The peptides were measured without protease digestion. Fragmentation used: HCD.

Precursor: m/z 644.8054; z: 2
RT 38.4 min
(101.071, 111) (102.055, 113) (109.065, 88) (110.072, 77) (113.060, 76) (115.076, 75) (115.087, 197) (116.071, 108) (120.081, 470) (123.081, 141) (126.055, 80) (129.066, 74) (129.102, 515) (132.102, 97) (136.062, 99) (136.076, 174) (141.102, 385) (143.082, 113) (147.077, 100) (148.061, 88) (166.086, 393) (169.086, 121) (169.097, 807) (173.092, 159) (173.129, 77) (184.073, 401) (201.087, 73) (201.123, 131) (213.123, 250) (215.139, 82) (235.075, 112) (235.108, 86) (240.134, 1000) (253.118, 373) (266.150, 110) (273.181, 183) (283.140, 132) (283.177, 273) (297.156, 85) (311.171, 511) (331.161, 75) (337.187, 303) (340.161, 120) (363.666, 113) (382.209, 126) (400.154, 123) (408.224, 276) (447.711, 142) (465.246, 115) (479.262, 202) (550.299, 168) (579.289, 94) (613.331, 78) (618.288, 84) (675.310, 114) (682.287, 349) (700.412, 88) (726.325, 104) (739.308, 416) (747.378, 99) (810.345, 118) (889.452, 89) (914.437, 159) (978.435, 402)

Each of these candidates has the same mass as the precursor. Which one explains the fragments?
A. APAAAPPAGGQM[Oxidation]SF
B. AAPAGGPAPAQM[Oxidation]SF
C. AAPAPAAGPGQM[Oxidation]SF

Best fit: C
b and y ions that find a matching peak: 11 for A, 8 for B and 14 for C.

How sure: 0.99
Interpreted peaks: 166.086: y1+, 253.118: y2+, 400.154: y3+, 682.287: y6+, 739.308: y7+, 810.345: y8+, 978.435: y10+, 143.082: b2+, 240.134: b3+, 311.171: b4+, 408.224: b5+, 479.262: b6+, 550.299: b7+, 889.452: b11+, 235.108: y2-H2O+, 618.288: y6-CH4SO+, 675.310: y7-CH4SO+, 914.437: y10-CH4SO+, 115.087: a2+, 283.177: a4+, 129.066: int AG, 141.102: int AP-CO, 169.097: int AP, 235.075: int M[Oxidation]S, 266.150: int PAP, 283.140: int PGQ, 297.156: int PAAG, 337.187: int APAP, 340.161: int GPGQ, 465.246: int PAPAAG, 101.071: Imm-Q, 120.081: Imm-F